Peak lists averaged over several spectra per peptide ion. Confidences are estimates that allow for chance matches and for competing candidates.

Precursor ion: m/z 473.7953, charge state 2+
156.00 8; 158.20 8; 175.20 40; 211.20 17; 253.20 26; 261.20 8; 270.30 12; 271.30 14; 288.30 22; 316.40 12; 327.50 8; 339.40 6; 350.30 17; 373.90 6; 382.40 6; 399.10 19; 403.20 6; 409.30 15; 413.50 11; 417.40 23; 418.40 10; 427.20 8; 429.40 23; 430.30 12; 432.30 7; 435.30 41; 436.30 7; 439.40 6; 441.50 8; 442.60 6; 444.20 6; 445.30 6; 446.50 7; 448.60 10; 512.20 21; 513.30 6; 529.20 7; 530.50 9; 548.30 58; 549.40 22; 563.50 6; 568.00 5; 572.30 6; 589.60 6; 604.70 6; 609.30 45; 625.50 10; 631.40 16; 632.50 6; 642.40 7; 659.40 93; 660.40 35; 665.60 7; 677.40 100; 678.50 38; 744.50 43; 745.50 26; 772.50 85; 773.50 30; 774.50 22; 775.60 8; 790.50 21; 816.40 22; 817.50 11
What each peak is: y1 = 175.20; y2 = 288.30; y3 = 435.30; y4 = 548.30; y5 = 677.40; y5++ = 339.40; b2 = 270.30; b3 = 399.10; b4 = 512.20; b5 = 659.40; b6 = 772.50; y1-NH3 = 158.20; y6-NH3 = 816.40; b2-NH3 = 253.20; b3-NH3 = 382.40; b5-NH3 = 642.40; y6++ or y3-H2O = 417.40; y3 M+1 = 436.30; b4 M+1 = 513.30; y4 M+1 = 549.40; b5 M+1 = 660.40; y5 M+1 = 678.50; b6 M+1 = 773.50; y6-NH3 M+1 = 817.50
Proposed peptides:
* LRELFLR (0.99)
Modifications: none; Calculated mass: 945.5760 Da; Intensity explained: 61%; Protein match: Glycine--tRNA ligase beta subunit (glyS, P00961)

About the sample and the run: Organism: Escherichia coli. How were the ions fragmented? By CID. Fragment tolerance: 0.5 m/z.